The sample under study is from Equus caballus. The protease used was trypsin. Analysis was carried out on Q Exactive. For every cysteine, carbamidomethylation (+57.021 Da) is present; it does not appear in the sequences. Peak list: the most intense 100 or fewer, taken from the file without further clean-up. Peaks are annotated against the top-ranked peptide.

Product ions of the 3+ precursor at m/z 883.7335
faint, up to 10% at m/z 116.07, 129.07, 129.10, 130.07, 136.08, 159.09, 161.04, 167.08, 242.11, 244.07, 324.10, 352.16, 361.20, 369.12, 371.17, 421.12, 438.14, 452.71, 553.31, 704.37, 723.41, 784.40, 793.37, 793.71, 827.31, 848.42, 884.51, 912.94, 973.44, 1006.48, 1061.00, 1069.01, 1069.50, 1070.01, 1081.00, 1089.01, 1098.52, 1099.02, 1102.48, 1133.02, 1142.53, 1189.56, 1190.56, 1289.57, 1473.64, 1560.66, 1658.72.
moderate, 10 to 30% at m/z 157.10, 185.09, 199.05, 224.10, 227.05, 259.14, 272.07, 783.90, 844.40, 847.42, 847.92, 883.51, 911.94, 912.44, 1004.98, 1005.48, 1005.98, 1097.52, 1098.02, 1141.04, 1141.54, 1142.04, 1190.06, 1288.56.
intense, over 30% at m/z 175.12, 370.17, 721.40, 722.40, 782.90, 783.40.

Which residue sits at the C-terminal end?
Arginine [R].

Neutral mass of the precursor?
Subtract 1.00728 from the m/z and multiply the result by 3: 2648.179 Da.

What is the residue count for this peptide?
Residues: 22.

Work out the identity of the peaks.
{"175.12": "y1 +R", "553.31": "y4 +SYK", "721.40": "y6 +PA", "361.20": "y6++", "782.90": "y13++", "847.42": "y14++ +E", "911.94": "y15++ +E", "1004.98": "y16++ +W", "1069.01": "y17++ +Q", "1141.04": "y19++ +SG", "1189.56": "y20++ +P", "793.37": "y20+++", "272.07": "b2 +CQ(-17.03)", "369.12": "b3 +P", "827.31": "b7", "704.37": "y6-NH3", "1089.01": "y18-NH3++", "438.14": "b4-H2O", "244.07": "a2", "157.10": "int. PS-CO", "167.08": "int. PS-H2O", "185.09": "int. PS", "224.10": "int. PSG-H2O", "242.11": "int. PSG", "370.17": "int. PSGQ", "136.08": "imm(Y)", "159.09": "imm(W)", "371.17": "int. PSGQ M+1", "722.40": "y6 M+1", "723.41": "y6 M+2", "783.40": "y13++ M+1", "783.90": "y13++ M+2", "784.40": "y13++ M+3", "793.71": "y20+++ M+1", "847.92": "y14++ M+1", "848.42": "y14++ M+2", "912.44": "y15++ M+1", "912.94": "y15++ M+2", "1005.48": "y16++ M+1", "1005.98": "y16++ M+2", "1006.48": "y16++ M+3", "1069.50": "y17++ M+1", "1070.01": "y17++ M+2", "1141.54": "y19++ M+1", "1142.04": "y19++ M+2", "1142.53": "y19++ M+3", "1190.06": "y20++ M+1", "1190.56": "y20++ M+2"}

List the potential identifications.
CQ(-17.03)PSGQWEEPRITCTDPASYKR (confidence 0.90)